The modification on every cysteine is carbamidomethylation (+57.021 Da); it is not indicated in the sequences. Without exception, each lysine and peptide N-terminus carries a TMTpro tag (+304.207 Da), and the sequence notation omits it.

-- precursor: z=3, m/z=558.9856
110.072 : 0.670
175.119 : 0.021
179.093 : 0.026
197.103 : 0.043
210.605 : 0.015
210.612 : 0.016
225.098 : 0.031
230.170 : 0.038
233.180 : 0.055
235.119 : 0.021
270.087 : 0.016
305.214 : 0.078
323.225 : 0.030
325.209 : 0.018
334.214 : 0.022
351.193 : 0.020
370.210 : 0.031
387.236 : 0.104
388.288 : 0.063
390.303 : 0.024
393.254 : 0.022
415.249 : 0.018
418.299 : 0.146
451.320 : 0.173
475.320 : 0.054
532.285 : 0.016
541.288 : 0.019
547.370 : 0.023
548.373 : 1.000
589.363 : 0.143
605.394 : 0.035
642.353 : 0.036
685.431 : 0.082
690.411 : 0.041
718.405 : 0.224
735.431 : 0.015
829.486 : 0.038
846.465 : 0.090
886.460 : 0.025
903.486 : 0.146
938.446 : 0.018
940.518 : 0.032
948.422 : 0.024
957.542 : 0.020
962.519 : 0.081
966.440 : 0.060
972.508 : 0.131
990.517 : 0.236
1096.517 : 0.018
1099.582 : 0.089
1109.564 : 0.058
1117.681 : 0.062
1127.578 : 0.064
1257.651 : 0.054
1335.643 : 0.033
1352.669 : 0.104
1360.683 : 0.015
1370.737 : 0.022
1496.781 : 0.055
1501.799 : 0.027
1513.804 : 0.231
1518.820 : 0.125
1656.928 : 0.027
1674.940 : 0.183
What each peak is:
ion	m/z
y1+ +K	451.320
y2+ +P	548.373
y3+ +H	685.431
y5+ +GS	829.486
y5++	415.249
y6+ +Q	957.542
y9+ +GNE	1257.651
b1+ +L	418.299
b2+ +G	475.320
b3+ +N	589.363
b4+ +E	718.405
b5+ +Q	846.465
b6+ +G	903.486
b7+ +S	990.517
b8+ +H	1127.578
y6-NH3+	940.518
b6-NH3+	886.460
b7-H2O+	972.508
b8-H2O+	1109.564
a1+	390.303
a4+	690.411
a7+	962.519
a8+	1099.582
precursor+	1674.940
internal-SH-CO	197.103
internal-SH	225.098
internal-HP	235.119
H immonium	110.072
whole tag	305.214
Hits:
#1 LGNEQGSHPK, 99%
Theoretical neutral mass: 1673.9346 Da
Intensity explained: 73%
Bonds covered: 9 of 9
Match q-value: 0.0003
Source protein: Myosin-11 isoform X1 (MYH11, A0A9F5IT46)
Protein positions: 560-569
Protein's organism: Python bivittatus
Measured neutral mass: 1673.935 Da
Order taken from the database: none

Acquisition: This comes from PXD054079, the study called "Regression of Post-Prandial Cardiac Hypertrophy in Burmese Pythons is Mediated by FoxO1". The sample material stems from Python bivittatus. Sample details: material: heart ventricle tissue; mixed: pooled feeding timepoints (TMT multiplex). Proteins were digested with trypsin. Instrument = Q Exactive HF-X. Charge deconvolution was applied to those fragments whose charge was readable.